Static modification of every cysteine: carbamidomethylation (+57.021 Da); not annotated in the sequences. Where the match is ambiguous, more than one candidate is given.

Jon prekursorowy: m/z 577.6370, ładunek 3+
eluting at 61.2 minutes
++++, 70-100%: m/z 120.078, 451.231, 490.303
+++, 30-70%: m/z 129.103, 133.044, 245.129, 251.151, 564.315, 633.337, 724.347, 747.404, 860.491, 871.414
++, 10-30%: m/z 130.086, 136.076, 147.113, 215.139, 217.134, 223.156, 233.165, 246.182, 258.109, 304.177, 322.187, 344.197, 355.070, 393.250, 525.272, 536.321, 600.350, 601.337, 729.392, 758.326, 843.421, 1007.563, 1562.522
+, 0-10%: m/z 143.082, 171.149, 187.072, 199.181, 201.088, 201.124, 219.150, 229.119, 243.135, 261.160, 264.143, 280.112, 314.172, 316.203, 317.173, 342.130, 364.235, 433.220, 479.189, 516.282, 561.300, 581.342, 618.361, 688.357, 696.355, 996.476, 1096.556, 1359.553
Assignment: HLAEICFLEQPFVK (0.99)
Modified residues: only the fixed ones
Elemental formula: C81H123N19O21S
Theoretical neutral mass: 1729.8862 Da
Precursor mass error: +1.7 ppm
Matched intensity: 72%
Bonds covered: 12 of 13
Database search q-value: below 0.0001
From protein: Elongation factor Ts (tsf, A0A0B7GS02)
What each peak is: y1-H2O 129.103, y1-NH3 130.086, immonium C(cam) 133.044, y1 147.113, AE internal 201.088, EI-CO internal 215.139, PF-CO internal 217.134, a2 223.156, FL-CO internal 233.165, EI internal 243.135, PF internal 245.129, y2 246.182, b2 251.151, EQ internal 258.109, FL internal 261.160, b3-H2O 304.177, LAE internal 314.172, b3 322.187, PFV internal 344.197, y3 393.250, b4-H2O 433.220, b4 451.231, y4 490.303, a5 536.321, b5 564.315, y5-NH3 601.337, y5 618.361, y11-H2O^2 696.355, b6 724.347, y6-H2O 729.392, y6 747.404, a7 843.421, y7 860.491, b7 871.414, y8 1007.563

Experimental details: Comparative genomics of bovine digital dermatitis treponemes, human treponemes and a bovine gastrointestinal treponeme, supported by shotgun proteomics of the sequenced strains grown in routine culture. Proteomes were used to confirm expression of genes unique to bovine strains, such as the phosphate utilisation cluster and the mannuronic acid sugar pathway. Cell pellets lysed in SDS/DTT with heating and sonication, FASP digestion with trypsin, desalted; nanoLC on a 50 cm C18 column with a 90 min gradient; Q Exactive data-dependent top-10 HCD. Proteolysis was carried out with trypsin. Instrument used: Q Exactive.